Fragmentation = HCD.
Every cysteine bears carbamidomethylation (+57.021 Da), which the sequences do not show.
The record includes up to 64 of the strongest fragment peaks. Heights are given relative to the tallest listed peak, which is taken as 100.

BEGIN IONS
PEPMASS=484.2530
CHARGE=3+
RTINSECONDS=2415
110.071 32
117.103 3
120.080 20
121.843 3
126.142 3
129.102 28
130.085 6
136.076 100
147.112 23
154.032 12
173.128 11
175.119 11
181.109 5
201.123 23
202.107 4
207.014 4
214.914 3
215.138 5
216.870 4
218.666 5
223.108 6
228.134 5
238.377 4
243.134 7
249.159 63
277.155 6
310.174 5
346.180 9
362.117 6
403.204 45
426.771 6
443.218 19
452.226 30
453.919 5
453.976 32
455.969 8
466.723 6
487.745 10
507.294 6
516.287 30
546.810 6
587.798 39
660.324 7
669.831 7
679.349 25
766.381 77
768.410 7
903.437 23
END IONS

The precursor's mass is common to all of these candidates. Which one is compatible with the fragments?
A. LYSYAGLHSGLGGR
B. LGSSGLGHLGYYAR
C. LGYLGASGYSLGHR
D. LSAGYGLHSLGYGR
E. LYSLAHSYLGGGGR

Answer: E, LYSLAHSYLGGGGR. Matched fragment ions of the b and y series: 3 for A, 1 for B, 1 for C, 3 for D and 12 for E.

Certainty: 99%
Assigned peaks: 175.12 y1; 346.18 y4; 403.20 y5; 202.11 y5++; 516.29 y6; 679.35 y7; 766.38 y8; 903.44 y9; 452.23 y9++; 487.75 y10++; 587.80 y12++; 277.16 b2; 443.22 y9-H2O++; 660.32 y13-H2O++; 249.16 a2; 173.13 internal SL-CO; 201.12 internal SL; 228.13 internal LGG; 110.07 H immonium; 136.08 Y immonium